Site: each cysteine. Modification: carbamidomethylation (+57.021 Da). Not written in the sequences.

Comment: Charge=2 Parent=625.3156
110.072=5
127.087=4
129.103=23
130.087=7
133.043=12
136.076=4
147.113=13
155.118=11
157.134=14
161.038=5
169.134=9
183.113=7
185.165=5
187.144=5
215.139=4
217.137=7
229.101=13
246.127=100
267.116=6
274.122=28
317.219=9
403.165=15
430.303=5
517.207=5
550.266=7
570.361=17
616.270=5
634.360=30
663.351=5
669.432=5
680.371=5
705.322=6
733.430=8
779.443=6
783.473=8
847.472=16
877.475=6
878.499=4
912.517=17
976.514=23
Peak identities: 147.113 y1+ +K, 317.219 y3+ +GI, 430.303 y4+ +L, 634.360 y6+ +GM(+15.99), 733.430 y7+ +V, 847.472 y8+ +N, 976.514 y9+ +E, 274.122 b2+ +CL, 403.165 b3+ +E, 517.207 b4+ +N, 616.270 b5+ +V, 129.103 y1-H2O+, 130.087 y1-NH3+, 570.361 y6-CH4SO+, 669.432 y7-CH4SO+, 783.473 y8-CH4SO+, 912.517 y9-CH4SO+, 133.043 a1+, 246.127 a2+
Best candidate: CLENVGM(+15.99)LGIK - high
Modified residues: oxidation on M7
Chemical formula: C52H92N14O17S2
Calculated monoisotopic mass: 1248.6206 Da
Precursor error: -3.2 ppm
Measured neutral mass: 1248.617 Da
Residues the ladder does not order: C1-L2, G6-M7, G9-I10

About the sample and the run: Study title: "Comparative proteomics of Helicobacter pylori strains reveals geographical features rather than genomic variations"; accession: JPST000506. Sample conditions: organism: Helicobacter pylori. The protease here was trypsin.